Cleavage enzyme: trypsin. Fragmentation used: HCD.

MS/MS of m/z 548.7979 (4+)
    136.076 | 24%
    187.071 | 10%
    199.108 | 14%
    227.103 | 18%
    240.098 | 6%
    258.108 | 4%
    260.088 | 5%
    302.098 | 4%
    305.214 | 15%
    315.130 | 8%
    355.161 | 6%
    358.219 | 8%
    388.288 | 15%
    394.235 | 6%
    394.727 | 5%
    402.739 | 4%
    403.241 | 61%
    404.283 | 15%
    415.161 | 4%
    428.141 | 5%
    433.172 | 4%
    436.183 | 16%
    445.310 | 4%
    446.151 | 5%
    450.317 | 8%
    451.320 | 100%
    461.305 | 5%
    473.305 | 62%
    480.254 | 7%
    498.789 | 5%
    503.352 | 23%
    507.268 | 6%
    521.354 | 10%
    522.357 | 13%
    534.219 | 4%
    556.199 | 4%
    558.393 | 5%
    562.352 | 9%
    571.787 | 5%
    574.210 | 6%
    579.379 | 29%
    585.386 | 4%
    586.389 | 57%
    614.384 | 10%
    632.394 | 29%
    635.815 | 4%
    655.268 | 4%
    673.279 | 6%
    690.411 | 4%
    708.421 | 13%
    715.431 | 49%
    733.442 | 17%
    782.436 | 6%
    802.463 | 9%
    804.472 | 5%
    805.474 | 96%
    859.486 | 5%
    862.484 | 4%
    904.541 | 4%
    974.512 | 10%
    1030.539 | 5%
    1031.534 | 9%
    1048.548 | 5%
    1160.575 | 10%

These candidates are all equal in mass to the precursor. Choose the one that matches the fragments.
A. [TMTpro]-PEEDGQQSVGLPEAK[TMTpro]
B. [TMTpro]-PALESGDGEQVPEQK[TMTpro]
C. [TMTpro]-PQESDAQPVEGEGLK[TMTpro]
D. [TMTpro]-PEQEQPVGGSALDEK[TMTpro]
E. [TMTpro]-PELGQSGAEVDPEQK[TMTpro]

Choice B ([TMTpro]-PALESGDGEQVPEQK[TMTpro]). The b and y ions that match come to 2 for A, 14 for B, 1 for C, 1 for D and 5 for E.

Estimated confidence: 99%
Explained peaks:
int. GE: 187.07
int. PE-CO: 199.11
int. PE: 227.10
int. EQ-H2O: 240.10
int. EQ: 258.11
int. SGD: 260.09
int. DGE: 302.10
tag ion: 305.21
int. GEQ: 315.13
int. PEQ: 355.16
y4-H2O++: 394.24
y4-NH3++: 394.73
y4++: 403.24
a2: 445.31
y1: 451.32
b2: 473.31
a3: 558.39
y2-NH3: 562.35
y2: 579.38
b3: 586.39
y3-H2O: 690.41
y3: 708.42
b4: 715.43
b5: 802.46
y4: 805.47
b6: 859.49
y5: 904.54
b7: 974.51
b8: 1031.53
b9: 1160.58